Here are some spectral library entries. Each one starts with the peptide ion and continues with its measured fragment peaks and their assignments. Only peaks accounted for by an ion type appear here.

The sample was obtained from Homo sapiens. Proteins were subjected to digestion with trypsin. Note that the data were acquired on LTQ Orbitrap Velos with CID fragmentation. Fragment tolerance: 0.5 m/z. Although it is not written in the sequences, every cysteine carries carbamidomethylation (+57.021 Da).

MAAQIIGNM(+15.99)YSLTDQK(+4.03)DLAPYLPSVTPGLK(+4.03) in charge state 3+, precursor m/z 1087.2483
418.2/7 (y4) | 802.4/38 (y8) | 803.4/19 (y8 isotope) | 915.5/10 (y9) | 925.9/7 (y17²⁺)
998.6/7 (b18-H2O²⁺) | 1034.1/9 (b19-H2O²⁺) | 1043.5/40 (b19²⁺ or y29³⁺) | 1157.7/9 (y21²⁺ or y11-H2O) | 1175.6/100 (y11)
1176.6/78 (y11 isotope) | 1229.6/16 (b22²⁺ or y12-NH3) | 1246.6/18 (y12) | 1247.6/17 (y12 isotope) | 1278.5/12 (b23²⁺)
1288.7/13 (y23²⁺) | 1359.7/10 (y13) | 1372.9/37 (y25²⁺) | 1421.6/9 (b26²⁺) | 1457.6/8 (y14-NH3)
Assignment confidence: 98%